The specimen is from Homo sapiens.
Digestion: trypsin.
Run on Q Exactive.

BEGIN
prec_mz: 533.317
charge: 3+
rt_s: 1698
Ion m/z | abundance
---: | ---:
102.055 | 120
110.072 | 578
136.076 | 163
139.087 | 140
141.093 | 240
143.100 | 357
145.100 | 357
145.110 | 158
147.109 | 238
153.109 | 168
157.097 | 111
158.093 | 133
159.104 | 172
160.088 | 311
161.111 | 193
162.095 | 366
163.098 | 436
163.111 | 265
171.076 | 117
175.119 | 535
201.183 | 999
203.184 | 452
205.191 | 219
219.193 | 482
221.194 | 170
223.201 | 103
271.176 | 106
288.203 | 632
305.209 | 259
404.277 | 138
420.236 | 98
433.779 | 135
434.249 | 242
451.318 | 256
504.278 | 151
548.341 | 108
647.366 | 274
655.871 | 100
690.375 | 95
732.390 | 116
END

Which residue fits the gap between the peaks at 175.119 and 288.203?
It works out to 113.084, which fits leucine or isoleucine (L/I) (residue mass 113.084).

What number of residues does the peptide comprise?
Number of residues: 8.

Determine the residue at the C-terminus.
R (arginine).

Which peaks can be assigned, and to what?
immonium E = 102.055; y1-NH3 = 158.093; y1 = 175.119; y2-NH3 = 271.176; y2 = 288.203; b2²⁺ = 433.779; b1 = 434.249; y4 = 504.278; b6-NH3²⁺ = 647.366; b6²⁺ = 655.871; y6 = 732.390

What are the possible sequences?
[iTRAQ8plex]-EK[iTRAQ8plex]VESELR (near certain, 99%)